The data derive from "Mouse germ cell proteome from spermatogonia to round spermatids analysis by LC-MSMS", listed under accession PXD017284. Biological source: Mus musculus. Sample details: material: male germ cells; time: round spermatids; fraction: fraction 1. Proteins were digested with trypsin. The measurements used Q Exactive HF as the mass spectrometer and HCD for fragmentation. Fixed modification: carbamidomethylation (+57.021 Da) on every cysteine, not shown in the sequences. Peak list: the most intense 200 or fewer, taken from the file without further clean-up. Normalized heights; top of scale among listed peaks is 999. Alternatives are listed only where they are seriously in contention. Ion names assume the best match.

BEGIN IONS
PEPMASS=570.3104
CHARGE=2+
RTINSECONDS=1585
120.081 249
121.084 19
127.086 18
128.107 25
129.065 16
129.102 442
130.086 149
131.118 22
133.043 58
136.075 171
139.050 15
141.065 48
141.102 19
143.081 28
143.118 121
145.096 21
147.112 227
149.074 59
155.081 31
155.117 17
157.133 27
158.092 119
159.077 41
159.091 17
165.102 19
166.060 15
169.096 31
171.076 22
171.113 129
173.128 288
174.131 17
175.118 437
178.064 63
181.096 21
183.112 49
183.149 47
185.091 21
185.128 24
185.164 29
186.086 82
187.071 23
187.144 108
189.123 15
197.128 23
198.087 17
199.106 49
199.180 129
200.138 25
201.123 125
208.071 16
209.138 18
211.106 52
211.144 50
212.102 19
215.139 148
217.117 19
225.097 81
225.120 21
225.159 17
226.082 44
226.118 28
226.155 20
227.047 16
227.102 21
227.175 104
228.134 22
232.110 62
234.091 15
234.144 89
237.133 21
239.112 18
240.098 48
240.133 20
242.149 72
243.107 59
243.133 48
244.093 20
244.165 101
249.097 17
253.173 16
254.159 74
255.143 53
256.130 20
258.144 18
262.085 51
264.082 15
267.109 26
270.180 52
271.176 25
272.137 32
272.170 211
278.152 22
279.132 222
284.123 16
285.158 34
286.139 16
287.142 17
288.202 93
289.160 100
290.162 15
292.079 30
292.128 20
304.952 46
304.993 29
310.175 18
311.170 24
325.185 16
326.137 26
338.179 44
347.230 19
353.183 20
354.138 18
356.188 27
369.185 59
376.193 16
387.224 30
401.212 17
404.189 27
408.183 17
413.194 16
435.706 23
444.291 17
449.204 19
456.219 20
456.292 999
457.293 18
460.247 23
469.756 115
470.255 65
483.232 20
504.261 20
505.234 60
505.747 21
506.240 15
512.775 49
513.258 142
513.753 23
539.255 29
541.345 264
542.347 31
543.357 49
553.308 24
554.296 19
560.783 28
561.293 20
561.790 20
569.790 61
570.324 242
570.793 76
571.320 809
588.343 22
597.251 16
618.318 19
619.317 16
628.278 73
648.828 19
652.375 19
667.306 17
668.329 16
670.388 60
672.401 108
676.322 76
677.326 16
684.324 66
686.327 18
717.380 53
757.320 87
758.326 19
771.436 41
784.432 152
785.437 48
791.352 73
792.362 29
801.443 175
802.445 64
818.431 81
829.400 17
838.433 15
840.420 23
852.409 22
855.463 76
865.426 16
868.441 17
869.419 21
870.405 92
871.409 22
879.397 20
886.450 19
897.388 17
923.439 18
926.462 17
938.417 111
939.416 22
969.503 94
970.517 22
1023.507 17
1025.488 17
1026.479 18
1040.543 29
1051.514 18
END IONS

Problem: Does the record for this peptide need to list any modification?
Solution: No, none.

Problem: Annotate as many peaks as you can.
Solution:
175.118: y1
288.202: y2
444.291: y4
541.345: y5
271.176: y5++
670.388: y6
784.432: y7
855.463: y8
969.503: y9
1040.543: y10
171.113: b2
285.158: b3
356.188: b4
852.409: b9
158.092: y1-NH3
652.375: y6-H2O
838.433: y8-NH3
1023.507: y10-NH3
338.179: b4-H2O
143.118: a2
542.347: y5 isotope
785.437: y7 isotope

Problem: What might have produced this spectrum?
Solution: VANANEPGVLR
ID confidence: confident
Other possibilities: n/a

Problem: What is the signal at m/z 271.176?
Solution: m/z: 271.176 | Ion: y5++ | Description: the last 5 residues (PGVLR), charge 2+